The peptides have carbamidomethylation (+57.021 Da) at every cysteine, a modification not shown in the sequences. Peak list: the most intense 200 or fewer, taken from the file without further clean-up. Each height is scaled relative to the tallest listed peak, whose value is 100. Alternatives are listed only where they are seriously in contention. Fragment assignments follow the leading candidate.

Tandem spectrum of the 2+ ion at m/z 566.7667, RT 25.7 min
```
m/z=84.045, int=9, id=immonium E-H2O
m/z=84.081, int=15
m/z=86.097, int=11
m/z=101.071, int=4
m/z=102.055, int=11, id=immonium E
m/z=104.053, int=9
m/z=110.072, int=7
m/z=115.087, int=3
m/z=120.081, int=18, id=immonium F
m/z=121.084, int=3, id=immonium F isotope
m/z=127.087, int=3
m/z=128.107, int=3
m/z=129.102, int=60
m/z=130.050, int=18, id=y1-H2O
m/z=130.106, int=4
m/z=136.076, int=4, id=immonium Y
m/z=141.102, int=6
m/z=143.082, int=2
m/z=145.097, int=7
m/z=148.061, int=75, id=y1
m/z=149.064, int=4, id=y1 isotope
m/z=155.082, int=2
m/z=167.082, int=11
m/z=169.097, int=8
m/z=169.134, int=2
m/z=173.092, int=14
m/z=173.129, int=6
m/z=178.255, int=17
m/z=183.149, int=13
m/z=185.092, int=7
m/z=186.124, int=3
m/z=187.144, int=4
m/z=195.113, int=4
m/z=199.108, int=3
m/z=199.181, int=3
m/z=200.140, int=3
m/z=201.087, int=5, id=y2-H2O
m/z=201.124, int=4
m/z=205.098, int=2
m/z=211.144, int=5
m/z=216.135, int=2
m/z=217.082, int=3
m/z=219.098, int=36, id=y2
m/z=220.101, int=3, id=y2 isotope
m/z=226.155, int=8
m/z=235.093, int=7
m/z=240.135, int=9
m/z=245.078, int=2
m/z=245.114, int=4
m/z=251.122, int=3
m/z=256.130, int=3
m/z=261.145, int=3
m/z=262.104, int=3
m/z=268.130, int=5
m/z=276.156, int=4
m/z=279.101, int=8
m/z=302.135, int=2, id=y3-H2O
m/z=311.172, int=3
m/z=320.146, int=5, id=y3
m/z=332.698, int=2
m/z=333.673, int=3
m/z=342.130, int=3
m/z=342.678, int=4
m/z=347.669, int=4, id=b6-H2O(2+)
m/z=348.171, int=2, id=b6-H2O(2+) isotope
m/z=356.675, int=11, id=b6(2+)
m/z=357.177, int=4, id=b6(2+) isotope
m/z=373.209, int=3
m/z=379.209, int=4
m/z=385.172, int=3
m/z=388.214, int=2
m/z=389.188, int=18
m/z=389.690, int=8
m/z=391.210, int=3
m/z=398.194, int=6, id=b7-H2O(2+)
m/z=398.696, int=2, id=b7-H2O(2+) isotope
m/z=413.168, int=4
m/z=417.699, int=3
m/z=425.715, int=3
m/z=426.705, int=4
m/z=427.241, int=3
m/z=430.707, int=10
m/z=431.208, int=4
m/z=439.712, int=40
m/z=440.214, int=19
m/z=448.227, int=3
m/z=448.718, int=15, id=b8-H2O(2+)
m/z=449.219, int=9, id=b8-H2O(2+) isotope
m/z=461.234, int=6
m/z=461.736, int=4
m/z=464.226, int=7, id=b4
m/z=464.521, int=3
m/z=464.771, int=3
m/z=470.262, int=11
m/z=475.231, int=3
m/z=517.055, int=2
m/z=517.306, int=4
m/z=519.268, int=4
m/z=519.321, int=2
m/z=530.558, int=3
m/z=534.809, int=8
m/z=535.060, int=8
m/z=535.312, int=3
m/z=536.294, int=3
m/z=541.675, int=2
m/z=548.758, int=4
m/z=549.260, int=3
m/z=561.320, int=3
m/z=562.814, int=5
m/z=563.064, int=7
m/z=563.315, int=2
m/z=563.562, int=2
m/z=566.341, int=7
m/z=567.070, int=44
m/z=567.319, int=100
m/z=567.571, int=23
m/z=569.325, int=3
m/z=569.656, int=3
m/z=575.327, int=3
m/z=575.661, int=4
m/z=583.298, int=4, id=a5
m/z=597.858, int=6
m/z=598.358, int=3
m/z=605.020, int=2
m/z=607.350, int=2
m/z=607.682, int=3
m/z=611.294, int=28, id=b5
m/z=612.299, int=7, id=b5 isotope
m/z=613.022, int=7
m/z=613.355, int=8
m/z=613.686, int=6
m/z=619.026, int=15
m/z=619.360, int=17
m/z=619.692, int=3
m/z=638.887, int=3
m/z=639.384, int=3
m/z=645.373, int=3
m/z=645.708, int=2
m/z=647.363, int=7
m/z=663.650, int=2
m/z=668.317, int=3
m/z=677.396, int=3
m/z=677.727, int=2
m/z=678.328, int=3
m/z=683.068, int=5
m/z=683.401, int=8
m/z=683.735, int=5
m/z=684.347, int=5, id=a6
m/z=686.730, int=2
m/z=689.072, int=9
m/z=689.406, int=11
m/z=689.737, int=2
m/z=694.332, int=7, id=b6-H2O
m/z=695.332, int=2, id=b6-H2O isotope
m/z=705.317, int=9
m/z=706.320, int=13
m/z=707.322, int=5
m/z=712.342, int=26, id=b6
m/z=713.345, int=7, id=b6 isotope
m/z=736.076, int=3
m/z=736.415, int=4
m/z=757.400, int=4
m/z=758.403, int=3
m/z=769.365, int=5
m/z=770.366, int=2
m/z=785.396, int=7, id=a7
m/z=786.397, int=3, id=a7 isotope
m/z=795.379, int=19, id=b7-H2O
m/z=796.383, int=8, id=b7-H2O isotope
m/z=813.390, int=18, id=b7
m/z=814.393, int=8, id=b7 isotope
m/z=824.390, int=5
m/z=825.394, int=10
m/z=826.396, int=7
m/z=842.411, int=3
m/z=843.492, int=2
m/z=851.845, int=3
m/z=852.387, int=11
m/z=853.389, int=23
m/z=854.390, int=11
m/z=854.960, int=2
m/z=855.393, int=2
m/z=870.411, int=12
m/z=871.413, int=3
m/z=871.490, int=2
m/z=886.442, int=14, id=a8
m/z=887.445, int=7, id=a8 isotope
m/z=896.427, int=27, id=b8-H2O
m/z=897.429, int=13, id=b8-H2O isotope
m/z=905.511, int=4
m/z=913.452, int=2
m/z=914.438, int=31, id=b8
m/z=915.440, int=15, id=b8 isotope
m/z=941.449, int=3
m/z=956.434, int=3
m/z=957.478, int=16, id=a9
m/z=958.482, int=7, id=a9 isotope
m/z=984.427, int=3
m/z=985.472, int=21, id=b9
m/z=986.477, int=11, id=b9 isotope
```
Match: RGYSFTTTAE (prob. 99%)
Formula: C49H73N13O18 | Calculated monoisotopic mass: 1131.5197 Da | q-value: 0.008 | Measured neutral mass: 1131.519 Da | Order not shown by the fragments: R1-S4

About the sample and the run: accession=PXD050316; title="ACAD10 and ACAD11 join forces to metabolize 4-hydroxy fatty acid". In terms of species, the sample is from Homo sapiens. The sample: material: cell lysate affinity pull-down; extract: anti-HA pull-down. The proteins had been digested by Glu-C. The fragmentation method was HCD, and the measurements were made on Orbitrap Fusion Lumos.